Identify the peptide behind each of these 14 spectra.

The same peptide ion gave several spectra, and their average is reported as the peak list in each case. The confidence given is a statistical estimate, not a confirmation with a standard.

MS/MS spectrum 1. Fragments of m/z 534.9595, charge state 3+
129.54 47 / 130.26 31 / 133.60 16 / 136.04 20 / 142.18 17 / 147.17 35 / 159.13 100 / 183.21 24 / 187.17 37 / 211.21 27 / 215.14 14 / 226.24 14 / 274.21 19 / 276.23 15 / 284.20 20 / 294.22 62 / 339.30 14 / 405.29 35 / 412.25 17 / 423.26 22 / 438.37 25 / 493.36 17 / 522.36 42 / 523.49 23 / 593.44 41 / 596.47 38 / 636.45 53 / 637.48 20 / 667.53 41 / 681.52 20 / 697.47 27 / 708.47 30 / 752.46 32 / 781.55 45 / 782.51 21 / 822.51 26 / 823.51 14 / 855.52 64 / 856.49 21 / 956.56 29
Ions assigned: {"y_1": 147.17, "W immonium": 159.13, "b_2": 226.24, "y_2-H2O": 276.23, "y_2": 294.22, "b_3": 339.30, "y_3-H2O": 405.29, "y_3": 423.26, "b_4": 438.37, "y_4": 522.36, "b_6": 596.47, "y_5": 636.45, "y_5 M+1": 637.48, "b_7": 667.53, "b_8": 781.55, "b_8 M+1": 782.51, "y_6": 822.51, "y_6 M+1": 823.51}
First choice: KPLVTGANWNVEFK
Match probability: 99%
Lower-ranked matches: none found
Mods: none
Bonds covered: 11 of 13

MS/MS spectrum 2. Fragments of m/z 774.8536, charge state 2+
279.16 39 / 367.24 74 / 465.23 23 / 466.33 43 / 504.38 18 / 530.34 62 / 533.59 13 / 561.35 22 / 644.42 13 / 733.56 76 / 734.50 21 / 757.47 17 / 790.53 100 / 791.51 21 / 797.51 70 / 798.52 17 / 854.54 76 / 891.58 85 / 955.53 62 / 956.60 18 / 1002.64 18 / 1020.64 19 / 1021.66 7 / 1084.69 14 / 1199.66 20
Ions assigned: {"b_4": 465.23, "y_4": 530.34, "y_7": 797.51, "y_7 M+1": 798.52, "y_8": 854.54, "y_9": 955.53, "y_9 M+1": 956.60, "y_10": 1084.69, "y_11": 1199.66}
First choice: GEYDETGPGIVHM(ox)K
Match probability: 90%
Lower-ranked matches: none found
Mods: oxidation on M13
Bonds covered: 6 of 13

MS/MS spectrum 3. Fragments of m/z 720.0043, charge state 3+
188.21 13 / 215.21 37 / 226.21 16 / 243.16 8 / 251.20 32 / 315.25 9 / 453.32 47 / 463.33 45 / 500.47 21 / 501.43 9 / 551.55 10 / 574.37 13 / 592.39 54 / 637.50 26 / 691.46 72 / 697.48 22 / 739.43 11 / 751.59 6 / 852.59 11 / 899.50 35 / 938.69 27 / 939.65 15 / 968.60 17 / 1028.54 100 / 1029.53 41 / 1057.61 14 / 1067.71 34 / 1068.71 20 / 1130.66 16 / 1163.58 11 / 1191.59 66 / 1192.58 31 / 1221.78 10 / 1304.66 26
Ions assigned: {"y_2-H2O": 243.16, "b_2": 251.20, "y_3-NH3": 315.25, "b_4": 453.32, "y_4": 463.33, "y_5-H2O": 574.37, "y_5": 592.39, "y_6": 691.46, "b_6": 697.48, "b_8": 899.50, "b_9": 1028.54, "b_9 M+1": 1029.53, "y_9": 1130.66, "a_10": 1163.58, "b_10": 1191.59, "b_10 M+1": 1192.58, "b_11": 1304.66}
First choice: IHMAPFSDEYLYVEMANK
Match probability: 99%
Lower-ranked matches: none found
Mods: none
Bonds covered: 10 of 17

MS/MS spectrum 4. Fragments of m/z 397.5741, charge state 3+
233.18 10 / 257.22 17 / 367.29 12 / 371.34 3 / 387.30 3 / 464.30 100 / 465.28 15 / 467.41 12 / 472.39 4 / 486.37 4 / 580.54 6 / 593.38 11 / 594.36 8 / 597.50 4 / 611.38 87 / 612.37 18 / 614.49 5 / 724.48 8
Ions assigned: {"b_2": 257.22, "y_4": 464.30, "y_4 M+1": 465.28, "b_4": 467.41, "b_5": 580.54, "y_5-H2O": 593.38, "y_5": 611.38, "y_5 M+1": 612.37, "y_6": 724.48}
First choice: KKPIIFSMAR
Match probability: 90%
Lower-ranked matches: none found
Mods: none
Bonds covered: 4 of 9

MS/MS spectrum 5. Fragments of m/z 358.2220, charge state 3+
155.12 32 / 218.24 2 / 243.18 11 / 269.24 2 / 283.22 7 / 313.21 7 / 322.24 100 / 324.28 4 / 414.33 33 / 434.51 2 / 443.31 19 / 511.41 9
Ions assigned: {"y_3++": 218.24, "y_2": 322.24, "a_5": 511.41}
First choice: KIEAPVLFR
Match probability: 90%
Lower-ranked matches: none found
Mods: none
Bonds covered: 2 of 8

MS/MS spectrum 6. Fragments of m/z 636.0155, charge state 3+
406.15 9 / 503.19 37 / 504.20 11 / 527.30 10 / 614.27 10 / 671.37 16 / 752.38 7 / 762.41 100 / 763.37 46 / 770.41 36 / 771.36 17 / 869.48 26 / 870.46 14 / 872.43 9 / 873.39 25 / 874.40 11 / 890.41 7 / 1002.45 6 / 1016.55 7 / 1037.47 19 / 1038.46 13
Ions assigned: {"b_5": 527.30, "b_6": 614.27, "b_7": 671.37, "b_8-H2O": 752.38, "y_6": 762.41, "y_6 M+1": 763.37, "b_8": 770.41, "b_8 M+1": 771.36, "b_9": 869.48, "b_9 M+1": 870.46, "y_7-H2O": 872.43, "y_7-NH3": 873.39, "y_7-NH3 M+1": 874.40, "y_7": 890.41, "b_10": 1016.55, "y_8": 1037.47, "y_8 M+1": 1038.46}
First choice: GKEVLSGVVFQPFEEIK
Match probability: 90%
Lower-ranked matches: none found
Mods: none
Bonds covered: 7 of 16

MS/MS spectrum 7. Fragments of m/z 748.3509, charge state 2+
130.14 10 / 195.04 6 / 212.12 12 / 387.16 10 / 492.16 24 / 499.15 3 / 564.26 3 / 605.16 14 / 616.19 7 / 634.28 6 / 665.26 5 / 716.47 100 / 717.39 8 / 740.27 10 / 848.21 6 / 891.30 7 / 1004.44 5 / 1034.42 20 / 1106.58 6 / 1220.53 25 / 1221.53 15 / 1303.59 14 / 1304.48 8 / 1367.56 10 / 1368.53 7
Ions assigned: {"y_1-NH3": 130.14, "y_3-H2O": 387.16, "y_4": 492.16, "y_5": 605.16, "b_6-H2O": 616.19, "b_6": 634.28, "prec-NH3++": 740.27, "b_8": 891.30, "b_9": 1004.44, "y_9": 1034.42, "y_11 or b_11": 1220.53, "y_12": 1367.56, "y_12 M+1": 1368.53}
First choice: KM(ox)DATAQELSEEK
Match probability: 99%
Lower-ranked matches: none found
Mods: oxidation on M2
Bonds covered: 5 of 12

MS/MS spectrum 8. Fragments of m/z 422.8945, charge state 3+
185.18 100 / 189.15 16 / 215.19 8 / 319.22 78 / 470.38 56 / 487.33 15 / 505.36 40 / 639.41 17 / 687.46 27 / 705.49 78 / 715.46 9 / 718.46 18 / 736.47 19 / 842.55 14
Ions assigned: {"a_2": 185.18, "y_3": 319.22, "y_9++": 470.38, "y_5-H2O": 487.33, "y_5": 505.36, "y_7-H2O": 687.46, "y_7": 705.49, "y_8": 842.55}
First choice: IVDPHTVSVN(deam)GK
Match probability: 90%
Lower-ranked matches: none found
Mods: deamidation on N10
Bonds covered: 5 of 11

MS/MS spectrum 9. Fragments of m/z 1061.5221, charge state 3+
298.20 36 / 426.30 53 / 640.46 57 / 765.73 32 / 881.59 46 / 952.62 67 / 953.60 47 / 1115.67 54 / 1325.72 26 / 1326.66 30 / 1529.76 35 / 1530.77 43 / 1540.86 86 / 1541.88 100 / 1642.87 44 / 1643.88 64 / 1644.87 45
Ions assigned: {"y_6": 640.46, "b_14++": 765.73, "y_8": 881.59, "y_9": 952.62, "y_10": 1115.67, "b_12": 1325.72, "y_24++": 1326.66, "b_14": 1529.76, "y_14": 1540.86, "y_14 M+1": 1541.88, "b_15": 1642.87}
First choice: GFNVLHPMGWDAFGLPAEQYAIQTGTHPK
Match probability: 90%
Lower-ranked matches: none found
Mods: none
Bonds covered: 8 of 28

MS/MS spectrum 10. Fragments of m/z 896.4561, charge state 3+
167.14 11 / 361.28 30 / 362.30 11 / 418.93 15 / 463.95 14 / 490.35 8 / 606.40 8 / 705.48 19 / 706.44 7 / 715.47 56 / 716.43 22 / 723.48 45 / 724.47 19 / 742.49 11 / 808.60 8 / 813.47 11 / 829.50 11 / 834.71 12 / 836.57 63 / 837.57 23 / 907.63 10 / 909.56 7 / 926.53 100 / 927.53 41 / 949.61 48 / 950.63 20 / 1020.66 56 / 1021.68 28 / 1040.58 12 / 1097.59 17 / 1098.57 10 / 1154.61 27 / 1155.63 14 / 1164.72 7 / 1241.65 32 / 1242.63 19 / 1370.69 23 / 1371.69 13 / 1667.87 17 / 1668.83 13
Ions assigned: {"y_2": 361.28, "b_9++": 418.93, "y_7++": 463.95, "y_3": 490.35, "b_7-H2O": 606.40, "b_8-H2O": 705.48, "b_8-H2O M+1": 706.44, "y_5": 715.47, "y_5 M+1": 716.43, "b_8": 723.48, "b_8 M+1": 724.47, "y_13++": 742.49, "a_9": 808.60, "y_6": 829.50, "y_15++": 834.71, "b_9": 836.57, "b_9 M+1": 837.57, "y_7-NH3": 909.56, "y_7": 926.53, "y_7 M+1": 927.53, "b_10": 949.61, "b_10 M+1": 950.63, "b_11": 1020.66, "b_11 M+1": 1021.68, "y_8": 1040.58, "y_9": 1097.59, "y_9 M+1": 1098.57, "y_10": 1154.61, "y_10 M+1": 1155.63, "y_11": 1241.65, "y_11 M+1": 1242.63, "y_12": 1370.69, "y_12 M+1": 1371.69, "y_15": 1667.87, "y_15 M+1": 1668.83}
First choice: IHGSAGTVLIAPSIESGGNPNPQEWR
Match probability: 99%
Lower-ranked matches: none found
Mods: none
Bonds covered: 15 of 25

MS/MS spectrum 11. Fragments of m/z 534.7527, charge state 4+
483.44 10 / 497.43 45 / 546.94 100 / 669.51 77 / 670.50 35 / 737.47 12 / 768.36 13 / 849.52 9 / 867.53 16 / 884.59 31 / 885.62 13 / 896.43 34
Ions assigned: {"b_8++": 497.43, "b_9++": 546.94, "y_5": 669.51, "y_7-NH3": 867.53, "y_7": 884.59, "y_7 M+1": 885.62, "b_7": 896.43}
First choice: KDEPHEC(cam)PVC(cam)SQYFVLK
Match probability: 90%
Lower-ranked matches: none found
Mods: carbamidomethylation on C7 and carbamidomethylation on C10
Bonds covered: 5 of 16

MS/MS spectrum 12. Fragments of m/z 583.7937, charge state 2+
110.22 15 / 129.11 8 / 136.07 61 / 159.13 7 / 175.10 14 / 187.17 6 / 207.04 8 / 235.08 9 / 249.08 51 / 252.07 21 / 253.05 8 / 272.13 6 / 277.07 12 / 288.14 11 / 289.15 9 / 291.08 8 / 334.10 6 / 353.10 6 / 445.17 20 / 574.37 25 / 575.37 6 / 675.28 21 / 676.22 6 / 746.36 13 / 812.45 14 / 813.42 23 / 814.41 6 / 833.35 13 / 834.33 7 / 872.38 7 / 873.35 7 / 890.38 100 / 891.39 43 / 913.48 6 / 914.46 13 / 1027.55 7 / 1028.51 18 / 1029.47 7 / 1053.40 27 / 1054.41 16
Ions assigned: {"Y immonium": 136.07, "y_1": 175.10, "a_2": 249.08, "y_2-NH3": 272.13, "b_2": 277.07, "y_5++": 288.14, "y_2": 289.15, "b_3": 334.10, "y_4": 445.17, "y_5": 574.37, "y_5 M+1": 575.37, "y_6": 675.28, "y_6 M+1": 676.22, "y_7": 746.36, "y_8": 833.35, "y_8 M+1": 834.33, "y_9-H2O": 872.38, "y_9-NH3": 873.35, "y_9": 890.38, "y_9 M+1": 891.39, "y_10": 1053.40, "y_10 M+1": 1054.41}
First choice: IYGSATEGVNR
Match probability: 99%
Lower-ranked matches: none found
Mods: none
Bonds covered: 9 of 10

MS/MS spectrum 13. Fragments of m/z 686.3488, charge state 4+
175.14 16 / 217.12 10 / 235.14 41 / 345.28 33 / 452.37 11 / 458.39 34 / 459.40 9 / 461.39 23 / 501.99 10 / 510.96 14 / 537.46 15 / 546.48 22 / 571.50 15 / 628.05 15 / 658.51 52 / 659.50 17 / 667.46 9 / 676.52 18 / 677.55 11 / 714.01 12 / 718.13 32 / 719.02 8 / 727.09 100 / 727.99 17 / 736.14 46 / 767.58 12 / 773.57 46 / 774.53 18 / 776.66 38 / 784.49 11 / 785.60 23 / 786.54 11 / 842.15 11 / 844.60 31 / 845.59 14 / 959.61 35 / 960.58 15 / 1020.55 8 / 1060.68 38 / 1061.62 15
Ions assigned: {"y_1": 175.14, "b_2-H2O": 217.12, "b_2": 235.14, "y_3": 345.28, "y_4": 458.39, "y_4 M+1": 459.40, "b_8++": 461.39, "b_9++": 510.96, "b_10++": 546.48, "y_5": 571.50, "b_11++ or y_12-H2O++": 628.05, "y_6": 658.51, "y_6 M+1": 659.50, "b_12-H2O++": 676.52, "b_13-H2O++": 727.09, "b_13++": 736.14, "y_7": 773.57, "y_7 M+1": 774.53, "b_14-H2O++": 776.66, "b_7": 784.49, "b_14++": 785.60, "b_15++": 842.15, "y_8": 844.60, "y_8 M+1": 845.59, "y_9": 959.61, "y_9 M+1": 960.58, "b_9": 1020.55, "y_10": 1060.68}
First choice: HPGLESYHVAYDTVLTDADSLLGLR
Match probability: 99%
Lower-ranked matches: none found
Mods: none
Bonds covered: 16 of 24

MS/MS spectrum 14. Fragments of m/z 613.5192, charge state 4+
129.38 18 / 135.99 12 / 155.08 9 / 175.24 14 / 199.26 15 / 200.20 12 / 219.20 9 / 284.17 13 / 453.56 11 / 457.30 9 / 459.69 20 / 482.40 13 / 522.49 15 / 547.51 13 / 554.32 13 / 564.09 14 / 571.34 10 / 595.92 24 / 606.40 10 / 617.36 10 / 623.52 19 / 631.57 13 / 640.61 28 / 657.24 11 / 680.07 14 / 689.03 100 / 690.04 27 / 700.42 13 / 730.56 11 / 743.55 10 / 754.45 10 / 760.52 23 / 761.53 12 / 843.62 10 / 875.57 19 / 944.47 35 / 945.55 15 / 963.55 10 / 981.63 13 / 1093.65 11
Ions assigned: {"y_1": 175.24, "b_5": 457.30, "y_12+++": 459.69, "y_4": 522.49, "y_9++": 547.51, "b_6-NH3": 554.32, "b_6": 571.34, "y_5-NH3 or b_12-H2O++": 606.40, "y_5": 623.52, "y_11-H2O++": 631.57, "y_11++": 640.61, "b_13++ or y_12-H2O++": 680.07, "y_12++": 689.03, "b_7": 700.42, "y_13++": 754.45, "y_6": 760.52, "y_6 M+1": 761.53, "y_7": 875.57, "b_9": 944.47, "b_9 M+1": 945.55, "y_9": 1093.65}
First choice: KAEGANEEDMPGESMDHTSFIR
Match probability: 99%
Lower-ranked matches: none found
Mods: none
Bonds covered: 12 of 21

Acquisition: In terms of species, the sample is from Zea mays. Spectra were acquired by HCD fragmentation. Fragment masses are of low resolution, good to about 0.5 m/z.